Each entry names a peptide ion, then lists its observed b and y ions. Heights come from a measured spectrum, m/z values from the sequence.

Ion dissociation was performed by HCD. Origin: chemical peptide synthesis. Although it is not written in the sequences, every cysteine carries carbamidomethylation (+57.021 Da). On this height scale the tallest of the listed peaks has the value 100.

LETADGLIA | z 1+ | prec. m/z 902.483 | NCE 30
- 243.134 (100.0) b2,
- 344.182 (74.4) b3,
- 415.219 (73.1) b4,
- 530.246 (47.4) b5,
- 587.267 (85.9) b6,
- 700.351 (92.3) b7,
- 813.435 (25.6) b8

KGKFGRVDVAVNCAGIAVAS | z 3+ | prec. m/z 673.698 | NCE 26
- 106.050 (4.0) y1,
- 177.087 (16.0) y2,
- 276.155 (3.0) y3,
- 347.193 (2.0) y4,
- 529.809 (1.0) b10^2+,
- 579.343 (4.0) b11^2+,
- 636.365 (2.0) b12^2+,
- 716.380 (4.0) b13^2+,
- 751.898 (11.0) b14^2+,
- 780.409 (87.0) b15^2+,
- 836.951 (45.0) b16^2+,
- 872.470 (100.0) b17^2+,
- 922.004 (29.0) b18^2+,
- 957.523 (3.0) b19^2+

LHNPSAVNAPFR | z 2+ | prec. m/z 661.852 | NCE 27
- 175.119 (1.0) y1,
- 251.150 (90.0) b2,
- 365.193 (49.0) b3,
- 419.240 (4.0) y3,
- 479.759 (4.0) y9^2+,
- 490.277 (2.0) y4,
- 536.780 (6.0) y10^2+,
- 604.320 (4.0) y5,
- 605.310 (26.0) y11^2+,
- 620.315 (2.0) b6,
- 703.389 (4.0) y6,
- 774.426 (2.0) y7,
- 861.458 (5.0) y8,
- 904.464 (2.0) b9,
- 958.510 (100.0) y9,
- 1072.553 (87.0) y10

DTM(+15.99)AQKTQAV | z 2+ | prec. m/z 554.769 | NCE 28
- 118.086 (51.6) y1,
- 189.123 (100.0) y2,
- 217.082 (27.4) b2,
- 317.182 (9.7) y3,
- 364.117 (58.1) b3,
- 396.681 (11.3) b7^2+,
- 418.230 (12.9) y4,
- 435.154 (33.9) b4,
- 446.731 (53.2) y8^2+,
- 460.711 (33.9) b8^2+,
- 496.229 (74.2) b9^2+,
- 497.255 (19.4) y9^2+,
- 546.325 (48.4) y5,
- 563.213 (29.0) b5,
- 674.383 (41.9) y6,
- 691.308 (8.1) b6,
- 745.420 (90.3) y7,
- 792.356 (25.8) b7,
- 892.456 (30.6) y8,
- 920.414 (62.9) b8,
- 991.451 (30.6) b9

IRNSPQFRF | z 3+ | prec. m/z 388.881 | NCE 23
- 166.086 (19.0) y1,
- 235.132 (3.0) y3^2+,
- 236.137 (24.0) b4^2+,
- 270.192 (3.0) b2,
- 284.664 (22.0) b5^2+,
- 322.187 (10.0) y2,
- 347.687 (37.0) y5^2+,
- 348.693 (18.0) b6^2+,
- 384.235 (17.0) b3,
- 391.203 (2.0) y6^2+,
- 469.256 (100.0) y3,
- 471.267 (88.0) b4,
- 500.278 (5.0) b8^2+,
- 526.275 (16.0) y8^2+,
- 568.320 (2.0) b5,
- 597.314 (40.0) y4,
- 694.367 (16.0) y5,
- 696.379 (5.0) b6

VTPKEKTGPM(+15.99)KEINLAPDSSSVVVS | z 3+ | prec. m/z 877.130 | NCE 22
- 201.123 (3.0) b2,
- 205.118 (8.0) y2,
- 304.187 (2.0) y3,
- 785.419 (1.0) b14^2+,
- 841.961 (3.0) b15^2+,
- 877.479 (100.0) b16^2+,
- 983.519 (2.0) b18^2+,
- 1114.067 (5.0) b21^2+,
- 1163.602 (18.0) b22^2+,
- 1213.136 (18.0) b23^2+

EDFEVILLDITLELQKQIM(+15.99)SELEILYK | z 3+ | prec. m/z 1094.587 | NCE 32
- 147.113 (31.6) y1,
- 245.077 (89.5) b2,
- 310.176 (57.9) y2,
- 392.145 (84.2) b3,
- 423.260 (68.4) y3,
- 521.188 (100.0) b4,
- 536.344 (36.8) y4,
- 620.256 (94.7) b5,
- 665.387 (21.1) y5,
- 733.340 (52.6) b6,
- 755.913 (10.5) y12^2+,
- 778.471 (21.1) y6,
- 846.424 (31.6) b7,
- 876.484 (15.8) y14^2+,
- 907.513 (5.3) y7,
- 941.006 (10.5) y15^2+,
- 959.508 (15.8) b8,
- 994.546 (26.3) y8,
- 1048.071 (15.8) y17^2+,
- 1104.613 (21.1) y18^2+,
- 1141.581 (26.3) y9,
- 1162.127 (42.1) y19^2+,
- 1218.669 (42.1) y20^2+,
- 1254.665 (15.8) y10,
- 1275.211 (42.1) y21^2+,
- 1331.753 (42.1) y22^2+,
- 1381.287 (10.5) y23^2+,
- 1382.724 (21.1) y11,
- 1510.819 (15.8) y12

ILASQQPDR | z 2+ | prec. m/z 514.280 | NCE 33
- 175.119 (7.0) y1,
- 227.175 (32.0) b2,
- 298.213 (4.0) b3,
- 365.678 (2.0) y6^2+,
- 387.199 (15.0) y3,
- 457.738 (2.0) y8^2+,
- 515.257 (8.0) y4,
- 643.316 (7.0) y5,
- 730.348 (29.0) y6,
- 801.385 (100.0) y7,
- 914.469 (16.0) y8

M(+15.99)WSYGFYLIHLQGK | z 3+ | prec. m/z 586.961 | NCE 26
- 147.113 (7.0) y1,
- 204.134 (13.0) y2,
- 291.672 (13.0) y5^2+,
- 332.193 (11.0) y3,
- 334.122 (37.0) b2,
- 348.214 (11.0) y6^2+,
- 404.756 (8.0) y7^2+,
- 421.154 (12.0) b3,
- 445.277 (18.0) y4,
- 486.287 (16.0) y8^2+,
- 559.821 (8.0) y9^2+,
- 582.336 (50.0) y5,
- 584.217 (2.0) b4,
- 588.332 (48.0) y10^2+,
- 641.239 (3.0) b5,
- 669.864 (46.0) y11^2+,
- 695.420 (35.0) y6,
- 713.380 (100.0) y12^2+,
- 788.307 (7.0) b6,
- 806.420 (19.0) y13^2+,
- 808.504 (23.0) y7,
- 951.371 (7.0) b7,
- 971.567 (18.0) y8,
- 1064.455 (4.0) b8,
- 1118.636 (2.0) y9,
- 1175.657 (10.0) y10,
- 1338.720 (1.0) y11

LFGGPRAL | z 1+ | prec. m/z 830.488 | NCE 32
- 261.160 (3.0) b2,
- 375.203 (4.0) b4,
- 456.293 (10.0) y4,
- 513.314 (6.0) y5,
- 570.336 (8.0) y6,
- 628.357 (32.0) b6,
- 699.394 (12.0) b7,
- 717.404 (100.0) y7

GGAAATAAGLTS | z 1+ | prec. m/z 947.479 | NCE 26
- 186.087 (2.6) b3,
- 207.098 (5.3) y2,
- 257.124 (14.5) b4,
- 320.182 (1.3) y3,
- 328.162 (35.5) b5,
- 377.203 (2.6) y4,
- 429.209 (34.2) b6,
- 448.240 (10.5) y5,
- 500.246 (80.3) b7,
- 519.277 (25.0) y6,
- 571.283 (79.0) b8,
- 620.325 (25.0) y7,
- 628.305 (75.0) b9,
- 691.362 (7.9) y8,
- 741.389 (100.0) b10,
- 762.399 (2.6) y9,
- 842.437 (48.7) b11

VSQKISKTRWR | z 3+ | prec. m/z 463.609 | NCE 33
- 175.119 (23.0) y1,
- 187.108 (6.0) b2,
- 309.677 (2.0) y4^2+,
- 361.198 (4.0) y2,
- 373.725 (3.0) y5^2+,
- 417.241 (22.0) y6^2+,
- 473.783 (46.0) y7^2+,
- 537.830 (67.0) y8^2+,
- 601.859 (42.0) y9^2+,
- 618.347 (5.0) y4,
- 645.375 (100.0) y10^2+,
- 833.474 (5.0) y6,
- 946.558 (2.0) y7

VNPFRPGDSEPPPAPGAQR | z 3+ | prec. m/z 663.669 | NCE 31
- 175.119 (6.0) y1,
- 214.119 (24.0) b2,
- 264.648 (13.0) y5^2+,
- 311.171 (1.0) b3,
- 348.693 (13.0) y7^2+,
- 397.219 (95.0) y8^2+,
- 431.236 (4.0) y4,
- 445.746 (100.0) y9^2+,
- 528.289 (35.0) y5,
- 550.262 (2.0) b10^2+,
- 598.788 (3.0) b11^2+,
- 599.326 (9.0) y6,
- 614.341 (7.0) b5,
- 647.315 (4.0) b12^2+,
- 688.334 (2.0) y14^2+,
- 696.379 (84.0) y7,
- 766.384 (2.0) y15^2+,
- 793.432 (59.0) y8,
- 839.918 (4.0) y16^2+,
- 883.442 (13.0) b8,
- 888.445 (85.0) y17^2+,
- 890.484 (27.0) y9,
- 945.466 (4.0) y18^2+,
- 970.474 (4.0) b9,
- 1099.517 (69.0) b10,
- 1106.559 (6.0) y11,
- 1196.569 (5.0) b11,
- 1375.660 (2.0) y14